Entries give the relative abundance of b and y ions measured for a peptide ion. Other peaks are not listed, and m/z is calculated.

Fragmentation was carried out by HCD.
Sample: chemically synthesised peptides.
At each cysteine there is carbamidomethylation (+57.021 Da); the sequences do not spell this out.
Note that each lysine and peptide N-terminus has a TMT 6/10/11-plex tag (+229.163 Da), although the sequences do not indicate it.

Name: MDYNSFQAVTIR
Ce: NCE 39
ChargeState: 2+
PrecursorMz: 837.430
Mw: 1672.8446
mz           Abundance    label
175.119      75           y1
288.203      15           y2
361.211      29           b1
389.251      13           y3
476.238      100          b2
488.319      8            y4
559.356      11           y5
639.301      17           b3
687.415      10           y6
753.344      32           b4
834.483      9            y7
840.376      49           b5
921.515      12           y8
987.444      23           b6
1035.558     10           y9
1115.503     20           b7
1186.540     13           b8
1198.621     36           y10
1285.608     4            b9
1313.648     12           y11
1499.740     4            b11
$$$$

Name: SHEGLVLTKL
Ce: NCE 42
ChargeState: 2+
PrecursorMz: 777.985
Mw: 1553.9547
mz           Abundance    label
317.202      75           b1
377.208      6            b5++
454.261      59           b2
489.360      44           y2
583.304      62           b3
590.407      73           y3
640.325      62           b4
703.492      63           y4
712.437      6            b9++
753.409      100          b5
802.560      31           y5
852.478      71           b6
915.644      8            y6
965.562      31           b7
972.665      30           y7
1066.609     7            b8
1101.708     19           y8
1238.767     8            y9
$$$$

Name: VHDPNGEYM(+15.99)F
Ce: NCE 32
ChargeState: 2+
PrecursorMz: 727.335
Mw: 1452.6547
mz           Abundance    label
166.086      2            y1
313.122      24           y2
329.239      26           b1
396.714      10           b5++
425.224      24           b6++
466.298      17           b2
476.185      7            y3
489.746      100          b7++
571.277      40           b8++
581.324      91           b3
644.795      9            b9++
678.377      2            b4
792.420      15           b5
849.442      8            b6
873.345      5            y7
978.484      48           b7
1141.548     20           b8
$$$$

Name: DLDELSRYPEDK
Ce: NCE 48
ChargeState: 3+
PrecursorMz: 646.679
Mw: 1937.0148
mz           Abundance    label
345.197      72           b1
359.203      5            y4++
376.276      68           y1
458.281      21           b2
491.303      22           y2
529.788      8            b7++
573.308      100          b3
618.843      2            y8++
620.345      16           y3
683.364      3            y9++
702.351      63           b4
717.398      26           y4
724.367      3            b10++
781.880      2            b11++
797.420      3            y11++
815.435      14           b5
880.461      5            y5
902.467      6            b6
$$$$

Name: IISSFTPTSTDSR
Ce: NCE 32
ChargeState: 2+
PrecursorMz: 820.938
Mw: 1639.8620
mz           Abundance    label
175.119      10           y1
262.151      100          y2
343.254      52           b1
377.178      3            y3
456.338      27           b2
478.226      1            y4
543.370      12           b3
565.258      2            y5
630.402      10           b4
763.358      15           y7
777.471      15           b5
864.406      8            y8
878.518      33           b6
1011.474     7            y9
1076.619     4            b8
1098.506     9            y10
1163.651     2            b9
1185.538     26           y11
1264.699     1            b10
1298.622     31           y12
1379.726     24           b11
1466.758     3            b12
$$$$

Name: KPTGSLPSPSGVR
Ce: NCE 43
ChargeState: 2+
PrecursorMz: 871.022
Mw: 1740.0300
mz           Abundance    label
175.119      52           y1
331.209      10           y3
515.294      28           y5
521.837      27           b6++
587.428      100          b1
602.326      7            y6
613.879      15           b8++
699.378      42           y7
734.432      7            b11++
785.529      8            b3
812.462      10           y8
842.550      10           b4
929.582      21           b5
956.516      11           y10
1042.666     18           b6
1057.564     7            y11
1154.616     93           y12
1226.751     6            b8
1566.926     12           b12
$$$$